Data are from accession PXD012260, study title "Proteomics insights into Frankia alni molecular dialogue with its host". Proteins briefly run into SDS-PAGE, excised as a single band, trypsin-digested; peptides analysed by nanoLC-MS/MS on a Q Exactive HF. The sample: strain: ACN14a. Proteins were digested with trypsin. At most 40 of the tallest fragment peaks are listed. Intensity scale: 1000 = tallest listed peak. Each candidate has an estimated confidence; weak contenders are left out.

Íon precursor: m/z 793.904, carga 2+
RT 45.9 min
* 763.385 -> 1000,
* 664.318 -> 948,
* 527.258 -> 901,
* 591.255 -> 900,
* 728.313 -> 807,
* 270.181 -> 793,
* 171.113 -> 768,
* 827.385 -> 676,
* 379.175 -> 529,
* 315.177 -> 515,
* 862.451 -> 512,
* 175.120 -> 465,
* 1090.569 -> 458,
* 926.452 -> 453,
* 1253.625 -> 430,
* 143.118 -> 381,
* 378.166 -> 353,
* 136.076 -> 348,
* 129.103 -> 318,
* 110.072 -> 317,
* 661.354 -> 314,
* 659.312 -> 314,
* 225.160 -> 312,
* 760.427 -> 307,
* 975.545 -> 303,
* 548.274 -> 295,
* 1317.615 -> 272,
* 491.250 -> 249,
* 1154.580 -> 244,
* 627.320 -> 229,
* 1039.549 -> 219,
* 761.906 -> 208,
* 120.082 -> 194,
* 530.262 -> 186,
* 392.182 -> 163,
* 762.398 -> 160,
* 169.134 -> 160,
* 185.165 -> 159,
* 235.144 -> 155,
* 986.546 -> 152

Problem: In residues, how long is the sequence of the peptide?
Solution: Residues: 14.

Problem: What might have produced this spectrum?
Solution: GLVYDLVVHPDGM[+15.9949]R
Est. probability: 0.99

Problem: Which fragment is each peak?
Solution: 175.120 (y1 +R) | 379.175 (y3 +GM[+15.9949]) | 591.255 (y5 +PD) | 728.313 (y6 +H) | 827.385 (y7 +V) | 926.452 (y8 +V) | 1039.549 (y9 +L) | 1154.580 (y10 +D) | 1317.615 (y11 +Y) | 659.312 (y11++) | 171.113 (b2 +GL) | 270.181 (b3 +V) | 548.274 (b5 +YD) | 661.354 (b6 +L) | 760.427 (b7 +V) | 315.177 (y3-CH4SO) | 527.258 (y5-CH4SO) | 664.318 (y6-CH4SO) | 763.385 (y7-CH4SO) | 862.451 (y8-CH4SO) | 1090.569 (y10-CH4SO) | 1253.625 (y11-CH4SO) | 627.320 (y11-CH4SO++) | 530.262 (b5-H2O) | 143.118 (a2) | 761.906 (prec-CH4SO++) | 378.166 (internal VYD) | 392.182 (internal YDL) | 491.250 (internal LVYD) | 110.072 (immonium H) | 136.076 (immonium Y)

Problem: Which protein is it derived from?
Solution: Amidohydrolase-related domain-containing protein (FRAAL5340, Q0REX9), residues 148 to 161.

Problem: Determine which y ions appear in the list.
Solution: y1, y3, y5, y6, y7, y8, y9, y10 and y11.

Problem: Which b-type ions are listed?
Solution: b2, b3, b5, b6 and b7.

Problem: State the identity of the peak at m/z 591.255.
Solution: That's y5 at m/z 591.255, in other words the last 5 residues (PDGMR), charge 1+.